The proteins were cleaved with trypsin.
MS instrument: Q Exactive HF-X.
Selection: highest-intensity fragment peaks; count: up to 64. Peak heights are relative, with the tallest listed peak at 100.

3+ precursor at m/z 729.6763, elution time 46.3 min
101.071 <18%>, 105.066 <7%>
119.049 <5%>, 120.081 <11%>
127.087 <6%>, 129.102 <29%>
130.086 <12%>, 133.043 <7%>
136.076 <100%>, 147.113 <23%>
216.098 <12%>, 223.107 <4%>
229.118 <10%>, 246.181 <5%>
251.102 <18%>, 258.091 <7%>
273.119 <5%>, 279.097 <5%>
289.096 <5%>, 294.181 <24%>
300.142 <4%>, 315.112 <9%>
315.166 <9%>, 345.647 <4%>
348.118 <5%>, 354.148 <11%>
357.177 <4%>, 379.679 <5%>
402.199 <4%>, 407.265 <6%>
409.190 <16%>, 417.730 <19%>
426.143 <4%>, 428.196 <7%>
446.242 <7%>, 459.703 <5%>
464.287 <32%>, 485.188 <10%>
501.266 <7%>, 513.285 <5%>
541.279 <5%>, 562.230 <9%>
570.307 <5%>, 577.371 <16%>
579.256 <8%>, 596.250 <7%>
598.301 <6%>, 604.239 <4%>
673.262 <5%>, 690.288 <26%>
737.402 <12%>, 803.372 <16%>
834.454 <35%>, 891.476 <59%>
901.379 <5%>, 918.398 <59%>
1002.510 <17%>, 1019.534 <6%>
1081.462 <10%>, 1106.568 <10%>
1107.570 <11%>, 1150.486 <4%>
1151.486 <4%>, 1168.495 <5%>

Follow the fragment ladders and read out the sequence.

With a charge of 3+, the precursor at m/z 729.6763 amounts to 2186.007 Da as a neutral molecule.

y series (read from the C-terminus; start 19.018, water plus a proton):
y1 147.113: +128.095 = K
y2 294.181: +147.068 = F
y3 407.265: +113.084 = L/I
y4 464.287: +57.022 = G
y5 577.371: +113.084 = L/I
y6 737.402: +160.031 = C(+57.02)
y7 834.454: +97.052 = P
y8 891.476: +57.022 = G
y9 1019.534: +128.058 = Q
y10 1106.568: +87.034 = S
Last y ion to MH+: 1080.45 = unidentified residues

b ladder from the N-terminus, baseline proton = 1.007:
b(n) 315.166: +314.159 = a mass that would fit K + W
b(n) 402.199: +87.033 = S
b(n) 562.230: +160.031 = C(+57.02)
b(n) 690.288: +128.058 = Q
b(n) 803.372: +113.084 = L/I
b(n) 918.398: +115.026 = D
b(n) 1081.462: +163.064 = Y
b(n) 1168.495: +87.033 = S

Putting the steps together: <314.159>SC(+57.02)QLDYSQGPC(+57.02)LGLFK. This is not a full sequence. L is written for L/I.

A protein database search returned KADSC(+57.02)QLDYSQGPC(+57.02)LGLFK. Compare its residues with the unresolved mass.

314.159 Da is KAD, whose residues add up to 314.159.
The whole peptide comes to 2186.014 Da, against 2186.007 measured.

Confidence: 0.99
Assignments:
136.076: imm. Y
891.476: y_8
918.398: b_8
834.454: y_7
464.287: y_4
129.102: y_1-H2O
690.288: b_6
294.181: y_2
147.113: y_1
417.730: y_7 2+
251.102: internal-YS
101.071: imm. Q
1002.510: y_9-NH3
577.371: y_5
803.372: b_7
216.098: internal-SQ
130.086: y_1-NH3
737.402: y_6
1107.570: y_10 M+1
120.081: imm. F
1081.462: b_9
1106.568: y_10
229.118: internal-LD
315.112: internal-GPC(+57.02)
562.230: b_5
315.166: b_3
133.043: imm. C(cam)
258.091: internal-PC(+57.02)
428.196: internal-GPC(+57.02)L
446.242: y_8 2+
407.265: y_3
1019.534: y_9
289.096: internal-C(+57.02)Q
541.279: internal-PC(+57.02)LGL
459.703: b_8 2+
279.097: internal-DY
901.379: b_8-NH3
673.262: b_6-NH3
1168.495: b_10
273.119: internal-SQG
357.177: internal-QLD
402.199: b_4
1151.486: b_10-H2O M+1
223.107: internal-YS-CO
1150.486: b_10-H2O
345.647: b_6 2+